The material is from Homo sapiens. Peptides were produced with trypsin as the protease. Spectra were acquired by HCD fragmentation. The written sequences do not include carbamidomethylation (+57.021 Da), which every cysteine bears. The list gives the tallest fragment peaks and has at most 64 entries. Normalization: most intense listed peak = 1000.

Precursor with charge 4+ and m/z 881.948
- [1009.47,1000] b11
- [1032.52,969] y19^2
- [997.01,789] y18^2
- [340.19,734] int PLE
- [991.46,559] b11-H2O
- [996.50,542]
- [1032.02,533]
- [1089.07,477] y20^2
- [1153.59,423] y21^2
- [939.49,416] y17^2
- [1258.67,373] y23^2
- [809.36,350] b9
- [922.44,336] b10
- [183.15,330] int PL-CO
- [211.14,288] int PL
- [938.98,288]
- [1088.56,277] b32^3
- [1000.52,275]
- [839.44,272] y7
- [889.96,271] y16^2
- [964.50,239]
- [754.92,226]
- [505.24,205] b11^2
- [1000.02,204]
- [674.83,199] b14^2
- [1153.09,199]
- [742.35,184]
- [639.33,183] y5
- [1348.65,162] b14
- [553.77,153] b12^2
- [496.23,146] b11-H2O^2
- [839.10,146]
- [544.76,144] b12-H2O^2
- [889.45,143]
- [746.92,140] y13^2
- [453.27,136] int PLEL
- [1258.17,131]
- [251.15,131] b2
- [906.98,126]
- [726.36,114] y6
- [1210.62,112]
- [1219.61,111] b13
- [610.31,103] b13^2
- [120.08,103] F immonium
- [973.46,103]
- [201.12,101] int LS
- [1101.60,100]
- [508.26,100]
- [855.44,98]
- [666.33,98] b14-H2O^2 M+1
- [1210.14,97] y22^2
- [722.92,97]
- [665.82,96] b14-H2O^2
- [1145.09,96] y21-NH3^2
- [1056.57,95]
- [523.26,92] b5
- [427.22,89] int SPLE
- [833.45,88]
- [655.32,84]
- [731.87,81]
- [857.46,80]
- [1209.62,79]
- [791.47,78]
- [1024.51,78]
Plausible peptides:
1. HLGSQGGGDLSPLELADVNGDGLRDVLLSFVMSR (0.90)
Formula: C151H246N44O51S
Calculated monoisotopic mass: 3523.7729 Da
Backbone bonds with an ion: 17 of 33
Protein: Protein FAM234B (FAM234B, A2RU67)
Location: 139-172
Measured neutral mass: 3523.763 Da
Order taken from the database: H1-L2, G3-Q5, G6-D9, N19-D21, G22-L27, F30-M32, S33-R34